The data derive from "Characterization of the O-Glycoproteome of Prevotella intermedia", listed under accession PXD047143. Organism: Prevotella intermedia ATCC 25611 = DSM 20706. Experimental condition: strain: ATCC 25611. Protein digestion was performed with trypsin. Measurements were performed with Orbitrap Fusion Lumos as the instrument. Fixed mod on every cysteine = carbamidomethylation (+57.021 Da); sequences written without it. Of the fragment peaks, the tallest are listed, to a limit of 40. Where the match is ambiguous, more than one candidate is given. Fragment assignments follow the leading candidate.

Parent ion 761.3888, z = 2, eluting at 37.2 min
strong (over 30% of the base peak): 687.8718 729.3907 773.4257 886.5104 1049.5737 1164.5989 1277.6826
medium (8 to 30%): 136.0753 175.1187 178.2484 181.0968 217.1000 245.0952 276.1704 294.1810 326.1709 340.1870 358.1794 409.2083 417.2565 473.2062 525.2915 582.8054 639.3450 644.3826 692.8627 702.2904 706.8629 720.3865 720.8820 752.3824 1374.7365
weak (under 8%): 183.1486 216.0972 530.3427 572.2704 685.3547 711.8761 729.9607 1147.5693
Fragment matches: immonium Y (136.0753), y1 (175.1187), b2-CH4SO (181.0968), a2 (217.1000), b2 (245.0952), b3-CH4SO (294.1810), internal PLD (326.1709), b3 (358.1794), b4-CH4SO (409.2083), y3 (417.2565), b4 (473.2062), y8++ (525.2915), y4 (530.3427), b5-CH4SO (572.2704), y9++ (582.8054), y10++ (639.3450), y5 (644.3826), b6-CH4SO (685.3547), y11++ (687.8718), p-CH4SO++ (729.3907), p-H2O++ (752.3824), y6 (773.4257), y7 (886.5104), y8 (1049.5737), y9-NH3 (1147.5693), y9 (1164.5989), y10 (1277.6826), y11 (1374.7365)
Potential peptides:
1) M(+15.99)PLDYLENINKR: 0.99
Mods: oxidation on M1
Elemental formula: C66H108N18O21S
Monoisotopic mass: 1520.7657 Da
Cleavages seen: 10 of 11
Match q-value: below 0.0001